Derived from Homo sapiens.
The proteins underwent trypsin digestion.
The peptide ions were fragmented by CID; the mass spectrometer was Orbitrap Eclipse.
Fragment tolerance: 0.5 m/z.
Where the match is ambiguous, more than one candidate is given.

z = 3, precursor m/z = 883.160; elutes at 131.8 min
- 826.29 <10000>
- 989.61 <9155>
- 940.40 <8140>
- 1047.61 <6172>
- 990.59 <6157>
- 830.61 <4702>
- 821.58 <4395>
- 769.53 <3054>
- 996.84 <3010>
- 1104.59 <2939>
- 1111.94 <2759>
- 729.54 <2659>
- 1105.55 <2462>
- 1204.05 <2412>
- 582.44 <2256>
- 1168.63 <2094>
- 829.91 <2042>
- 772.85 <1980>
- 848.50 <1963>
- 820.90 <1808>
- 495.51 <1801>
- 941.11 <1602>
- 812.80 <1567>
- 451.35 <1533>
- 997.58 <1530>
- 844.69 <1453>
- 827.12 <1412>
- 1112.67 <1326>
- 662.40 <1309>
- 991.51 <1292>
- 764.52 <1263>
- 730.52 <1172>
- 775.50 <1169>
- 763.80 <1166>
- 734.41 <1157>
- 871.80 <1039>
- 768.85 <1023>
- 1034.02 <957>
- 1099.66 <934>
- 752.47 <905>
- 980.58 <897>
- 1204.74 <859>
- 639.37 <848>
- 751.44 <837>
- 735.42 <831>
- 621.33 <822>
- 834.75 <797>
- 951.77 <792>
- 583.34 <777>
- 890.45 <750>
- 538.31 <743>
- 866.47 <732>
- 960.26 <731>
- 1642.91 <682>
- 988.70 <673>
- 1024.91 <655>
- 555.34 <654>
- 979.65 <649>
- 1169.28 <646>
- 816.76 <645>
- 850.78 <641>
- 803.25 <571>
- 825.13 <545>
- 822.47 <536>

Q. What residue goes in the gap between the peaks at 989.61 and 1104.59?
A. The gap equals 114.98 and corresponds to aspartate (D), which has a residue mass of 115.03.

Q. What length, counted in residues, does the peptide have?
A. 17 residues in total.

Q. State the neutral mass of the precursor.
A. M = (m/z − 1.00728) × 3 = 2646.458 Da.

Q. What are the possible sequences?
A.
* QLALETIDINK(tmtpro)DPYFMK(tmtpro), probability 99%

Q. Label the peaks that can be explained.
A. y1 at 451.35 | y2 at 582.44 | y3 at 729.54 | y5 at 989.61 | y5++ at 495.51 | y6 at 1104.59 | y8++ at 826.29 | y10++ at 940.40 | y11++ at 996.84 | y13++ at 1111.94 | y14++ at 1168.63 | y15++ at 1204.05 | b5 at 555.34 | b7 at 769.53 | b9 at 997.58 | b11++ at 772.85 | b12++ at 829.91 | b14++ at 960.26 | b15++ at 1034.02 | b5-NH3 at 538.31 | b6-NH3 at 639.37 | b7-H2O at 751.44 | b7-NH3 at 752.47 | b8-H2O at 866.47 | b9-H2O at 979.65 | b9-NH3 at 980.58 | y2 13C at 583.34 | y3 13C at 730.52 | y5 13C at 990.59 | y6 13C at 1105.55

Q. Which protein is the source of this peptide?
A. Splicing factor 3A subunit 2 (SF3A2, Q15428), residues 32 to 48.